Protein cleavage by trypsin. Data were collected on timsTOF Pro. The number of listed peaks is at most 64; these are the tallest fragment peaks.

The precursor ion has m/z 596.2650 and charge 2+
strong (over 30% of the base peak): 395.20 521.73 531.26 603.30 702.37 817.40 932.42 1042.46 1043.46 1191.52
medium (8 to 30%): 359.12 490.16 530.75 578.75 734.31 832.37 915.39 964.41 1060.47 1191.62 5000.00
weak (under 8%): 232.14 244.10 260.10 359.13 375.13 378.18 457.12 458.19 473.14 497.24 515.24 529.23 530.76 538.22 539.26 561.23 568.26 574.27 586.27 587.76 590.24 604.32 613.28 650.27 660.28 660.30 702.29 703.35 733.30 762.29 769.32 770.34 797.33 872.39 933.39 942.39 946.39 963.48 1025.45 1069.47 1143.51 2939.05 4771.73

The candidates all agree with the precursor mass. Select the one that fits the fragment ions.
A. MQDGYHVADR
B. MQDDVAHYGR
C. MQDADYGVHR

MQDDVAHYGR, candidate B. How many b and y ions does each candidate match? 6 for A, 12 for B and 6 for C.

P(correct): 99%
Peak identities:
  232.14 y2
  260.10 b2
  359.12 QDD internal
  375.13 b3
  378.18 y3-NH3
  395.20 y3
  473.14 b4-NH3
  490.16 b4
  515.24 y4-NH3
  521.73 y9-H2O(2+)
  530.75 y9(2+)
  586.27 y5-NH3
  587.76 precursor-NH3(2+)
  603.30 y5
  702.37 y6
  797.33 b7
  817.40 y7
  915.39 y8-NH3
  932.42 y8
  1042.46 y9-H2O
  1043.46 y9-NH3
  1060.47 y9
  1191.52 precursor